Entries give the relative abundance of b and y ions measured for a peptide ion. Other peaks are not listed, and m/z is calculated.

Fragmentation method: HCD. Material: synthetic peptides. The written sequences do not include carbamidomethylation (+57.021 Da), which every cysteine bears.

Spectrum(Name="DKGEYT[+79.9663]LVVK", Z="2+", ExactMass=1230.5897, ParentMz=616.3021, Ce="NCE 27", mz=np.array([147.113,244.129,246.181,301.151,345.250,430.193,458.334,558.789,593.257,639.348,802.411,887.355,931.454,986.423,988.475,1085.491]), ab=np.array([34.01,43.99,39.99,5.00,13.00,17.00,21.00,66.99,10.00,5.00,14.00,6.00,4.00,15.00,100.00,11.00]), ann=["y1","b2","y2","b3","y3","b4","y4","y9^2+","b5","y5","y6","b7","y7","b8","y8","b9"])

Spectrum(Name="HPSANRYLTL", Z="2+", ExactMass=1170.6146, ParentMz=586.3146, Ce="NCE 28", mz=np.array([132.102,233.150,235.119,322.151,413.701,470.243,517.785,520.767,665.398,779.441,850.478,937.510,939.480,1034.563]), ab=np.array([2.00,10.00,75.00,1.00,1.00,6.00,83.98,16.00,1.00,4.00,16.00,70.02,2.00,100.00]), ann=["y1","y2","b2","b3","b7^2+","b8^2+","y9^2+","b9^2+","y5","y6","y7","y8","b8","y9"])

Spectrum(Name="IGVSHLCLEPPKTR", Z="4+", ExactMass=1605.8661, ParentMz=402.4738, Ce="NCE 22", mz=np.array([171.113,299.687,417.561,446.571,479.594,498.601,500.766,501.314,557.308,598.367,669.353,767.387]), ab=np.array([2.00,12.00,2.00,7.00,11.00,100.00,2.00,2.00,2.00,6.00,4.00,1.00]), ann=["b2","y5^2+","y10^3+","y11^3+","y12^3+","y13^3+","y8^2+","y4","y9^2+","y5","y11^2+","b7"])

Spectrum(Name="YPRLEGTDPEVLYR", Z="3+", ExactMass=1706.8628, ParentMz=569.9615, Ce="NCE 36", mz=np.array([175.119,261.123,330.179,338.182,388.719,417.224,451.266,466.727,530.309,550.335,659.351,679.377,716.373,724.381,772.907,776.430,817.420,891.457,932.447,1158.543]), ab=np.array([27.00,1.00,1.00,20.00,34.01,8.00,52.98,6.00,3.00,95.02,18.01,68.02,16.00,2.00,7.00,100.00,10.00,4.00,93.99,7.00]), ann=["y1","b2","b5^2+","y2","y6^2+","b3","y3","b8^2+","b4","y4","b5","y5","b6","y12^2+","y13^2+","y6","b7","y7","b8","b10"])

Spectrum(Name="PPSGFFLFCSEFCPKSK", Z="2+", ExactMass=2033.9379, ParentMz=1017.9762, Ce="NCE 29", mz=np.array([147.113,195.113,234.145,282.145,339.166,362.240,459.293,486.235,619.323,633.303,746.387,766.392,893.456,895.434,920.923,944.923,969.450,982.466,1053.486,1140.518,1142.497,1269.561,1289.565,1402.649,1416.629,1549.718,1576.660,1753.808,1801.808,1840.840,1937.892]), ab=np.array([3.00,3.00,18.01,10.00,9.00,5.00,100.00,27.00,24.00,24.00,29.00,16.00,17.00,4.00,8.00,18.99,56.01,12.00,9.00,4.00,29.00,23.00,34.01,20.00,16.00,18.99,35.01,5.00,3.00,7.00,4.00]), ann=["y1","b2","y2","b3","b4","y3","y4","b5","y5","b6","b7","y6","b8","y7","y15^2+","b16^2+","y16^2+","y8","b9","b10","y9","b11","y10","y11","b12","y12","b13","y14","b15","y15","y16"])

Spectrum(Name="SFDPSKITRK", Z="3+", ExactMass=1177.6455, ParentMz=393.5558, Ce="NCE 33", mz=np.array([147.113,235.108,259.176,303.214,323.224,350.135,366.740,404.262,415.266,472.780,517.346,546.314,645.441,732.473,829.525]), ab=np.array([14.00,20.00,1.00,3.00,5.00,3.00,16.00,26.00,100.00,16.00,68.02,4.00,33.01,62.99,15.00]), ann=["y1","b2","y4^2+","y2","y5^2+","b3","y6^2+","y3","y7^2+","y8^2+","y4","y9^2+","y5","y6","y7"])

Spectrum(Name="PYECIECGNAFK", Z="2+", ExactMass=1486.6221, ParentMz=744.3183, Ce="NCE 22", mz=np.array([147.113,261.123,294.181,365.218,390.166,479.261,536.283,549.739,550.197,614.260,663.281,695.792,696.313,792.323,825.356,938.440,952.354,1098.471,1123.418,1194.455,1227.513,1341.524,1390.577]), ab=np.array([18.01,75.98,25.00,11.00,66.02,2.00,18.01,5.00,34.01,8.00,37.99,24.00,54.00,26.00,83.98,34.01,11.00,73.00,5.00,15.00,100.00,7.00,18.99]), ann=["y1","b2","y2","y3","b3","y4","y5","y9^2+","b4","y10^2+","b5","y11^2+","y6","b6","y7","y8","b7","y9","b9","b10","y10","b11","y11"])

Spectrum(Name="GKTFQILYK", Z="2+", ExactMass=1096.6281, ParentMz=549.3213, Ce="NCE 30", mz=np.array([147.113,186.124,287.171,310.176,423.260,520.811,536.344,664.403,675.382,788.466,811.471,912.519,951.530]), ab=np.array([77.78,94.43,11.11,66.65,33.33,16.66,16.66,16.66,22.22,27.78,38.89,100.00,22.22]), ann=["y1","b2","b3","y2","y3","y8^2+","y4","y5","b6","b7","y6","y7","b8"])

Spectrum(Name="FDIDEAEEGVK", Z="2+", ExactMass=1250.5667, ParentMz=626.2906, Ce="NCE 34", mz=np.array([147.113,246.181,263.103,303.203,376.187,432.245,491.214,561.288,632.325,761.368,876.395,989.479,1104.505]), ab=np.array([68.02,58.01,93.99,36.01,5.00,28.00,3.00,22.00,38.99,37.99,100.00,49.00,25.00]), ann=["y1","y2","b2","y3","b3","y4","b4","y5","y6","y7","y8","y9","y10"])

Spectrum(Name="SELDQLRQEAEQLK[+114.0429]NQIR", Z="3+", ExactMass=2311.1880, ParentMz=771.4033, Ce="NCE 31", mz=np.array([175.119,217.082,288.203,330.166,386.725,416.262,443.267,445.193,485.751,507.296,530.305,550.273,571.817,573.251,585.791,607.336,650.312,686.336,714.342,770.884,772.442,813.937,842.437,870.479,885.526,891.953,934.508,948.974,970.495,992.022,1013.585,1048.564,1069.545,1099.538,1142.628,1170.575,1213.665,1299.618,1427.676,1540.760]), ab=np.array([33.01,77.00,14.00,13.00,9.00,10.00,15.00,9.00,3.00,5.00,68.02,13.00,6.00,6.00,12.00,4.00,17.00,5.00,14.00,8.00,100.00,31.01,18.99,26.00,47.00,10.00,32.01,4.00,9.00,72.02,28.00,72.02,17.00,18.99,15.00,17.00,7.00,28.00,10.00,4.00]), ann=["y1","b2","y2","b3","y5^2+","y3","y6^2+","b4","b8^2+","y7^2+","y4","b9^2+","y8^2+","b5","b10^2+","y9^2+","b11^2+","b6","b12^2+","b13^2+","y5","y12^2+","b7","y13^2+","y6","b14^2+","y14^2+","b15^2+","b8","y15^2+","y7","y16^2+","b17^2+","b9","y8","b10","y9","b11","b12","b13"])

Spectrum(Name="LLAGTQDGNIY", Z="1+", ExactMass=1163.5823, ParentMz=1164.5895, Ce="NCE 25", mz=np.array([227.175,298.213,355.234,456.282,584.340,699.367,709.315,756.389,810.363,867.384,870.432,938.421,983.516,1051.505]), ab=np.array([3.00,2.00,4.00,5.00,17.00,26.00,13.00,8.00,6.00,10.00,50.98,22.00,100.00,3.00]), ann=["b2","b3","b4","b5","b6","b7","y6","b8","y7","y8","b9","y9","b10","y10"])

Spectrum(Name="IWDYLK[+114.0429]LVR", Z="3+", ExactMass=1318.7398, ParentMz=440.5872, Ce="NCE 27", mz=np.array([175.119,274.187,300.171,315.208,371.750,387.271,415.198,453.282,510.795,578.261,603.835,629.409,691.345,742.493,905.557,1020.584]), ab=np.array([30.00,52.00,25.00,17.00,18.01,100.00,30.00,16.00,17.00,17.00,38.99,68.02,9.00,33.01,26.00,18.99]), ann=["y1","y2","b2","y4^2+","y5^2+","y3","b3","y6^2+","y7^2+","b4","y8^2+","y4","b5","y5","y6","y7"])

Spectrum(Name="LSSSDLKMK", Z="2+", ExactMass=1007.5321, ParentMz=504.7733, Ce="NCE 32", mz=np.array([147.113,201.123,278.153,361.199,404.715,406.248,448.231,490.214,519.332,634.359,721.391,808.423,895.455]), ab=np.array([31.01,40.99,11.00,3.00,18.99,15.00,26.00,11.00,18.99,13.00,27.00,95.02,100.00]), ann=["y1","b2","y2","y6^2+","y7^2+","y3","y8^2+","b5","y4","y5","y6","y7","y8"])